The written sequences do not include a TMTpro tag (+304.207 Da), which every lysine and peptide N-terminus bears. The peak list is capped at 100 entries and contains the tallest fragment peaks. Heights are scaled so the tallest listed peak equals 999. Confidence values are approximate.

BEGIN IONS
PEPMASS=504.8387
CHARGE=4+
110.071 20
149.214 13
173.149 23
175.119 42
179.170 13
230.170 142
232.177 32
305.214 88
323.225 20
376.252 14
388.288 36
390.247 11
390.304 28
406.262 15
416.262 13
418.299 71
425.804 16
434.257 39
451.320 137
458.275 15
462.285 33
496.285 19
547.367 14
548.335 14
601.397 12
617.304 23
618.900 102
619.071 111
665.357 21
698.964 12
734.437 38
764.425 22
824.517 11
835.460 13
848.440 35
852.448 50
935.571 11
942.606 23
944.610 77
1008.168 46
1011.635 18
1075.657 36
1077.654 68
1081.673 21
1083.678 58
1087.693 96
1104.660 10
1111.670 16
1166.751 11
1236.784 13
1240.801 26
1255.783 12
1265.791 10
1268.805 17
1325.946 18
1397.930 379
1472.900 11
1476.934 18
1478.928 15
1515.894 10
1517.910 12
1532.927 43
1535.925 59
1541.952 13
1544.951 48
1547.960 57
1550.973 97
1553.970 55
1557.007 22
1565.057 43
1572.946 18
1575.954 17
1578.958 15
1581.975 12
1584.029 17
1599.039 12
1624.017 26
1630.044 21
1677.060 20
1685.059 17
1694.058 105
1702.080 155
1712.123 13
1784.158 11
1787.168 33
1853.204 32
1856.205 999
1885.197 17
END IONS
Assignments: 451.320 -> y1 +K | 734.437 -> y4 +DPA | 1599.039 -> y6 +KK | 418.299 -> b1 +I | 425.804 -> b2²⁺ +K | 1397.930 -> b4 +KD | 601.397 -> y3-H2O | 390.304 -> a1 | 305.214 -> cleaved tag
Top candidate: IKKDPAK
Certainty: tentative
Runners-up: LKKDPAK [doubtful]
Precursor neutral mass: 2015.326 Da

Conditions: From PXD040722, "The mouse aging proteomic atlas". Taxonomy: Mus musculus. Proteolysis: trypsin. Which instrument? Orbitrap Fusion Lumos.